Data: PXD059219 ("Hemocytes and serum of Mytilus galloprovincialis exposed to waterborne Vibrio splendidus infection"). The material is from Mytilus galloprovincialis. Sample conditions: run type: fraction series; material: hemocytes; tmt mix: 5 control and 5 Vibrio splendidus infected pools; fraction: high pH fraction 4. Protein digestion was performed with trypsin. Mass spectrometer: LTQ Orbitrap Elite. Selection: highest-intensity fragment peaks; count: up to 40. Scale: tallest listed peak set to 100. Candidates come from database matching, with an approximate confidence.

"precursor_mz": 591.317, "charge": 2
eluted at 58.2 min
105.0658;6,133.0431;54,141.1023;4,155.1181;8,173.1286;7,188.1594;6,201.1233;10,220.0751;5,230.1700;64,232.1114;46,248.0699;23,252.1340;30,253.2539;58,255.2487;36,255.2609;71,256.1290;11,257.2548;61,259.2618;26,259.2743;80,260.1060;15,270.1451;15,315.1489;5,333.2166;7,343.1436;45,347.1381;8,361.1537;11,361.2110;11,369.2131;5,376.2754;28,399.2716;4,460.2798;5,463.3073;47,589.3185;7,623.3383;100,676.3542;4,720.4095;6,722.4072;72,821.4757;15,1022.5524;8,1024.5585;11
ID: LSC[+57.0215]VVC[+57.0215]SK[+229.1629]
Estimated probability: 0.99
Mods: carbamidomethylation on C3, carbamidomethylation on C6 and a TMT 6/10/11-plex tag on K8; Intensity explained: 45%; Backbone bonds with an ion: 6 of 7; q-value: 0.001; Precursor neutral mass: 1180.619 Da; Order not fixed by the main ion series: L1-S2
Peak annotations:
  376.2754 y1
  463.3073 y2
  623.3383 y3
  722.4072 y4
  821.4757 y5
  201.1233 b2
  361.1537 b3
  343.1436 b3-H2O
  173.1286 a2
  347.1381 SC[+57.0215]V internal
  133.0431 Imm-C(cam)
  230.1700 whole tag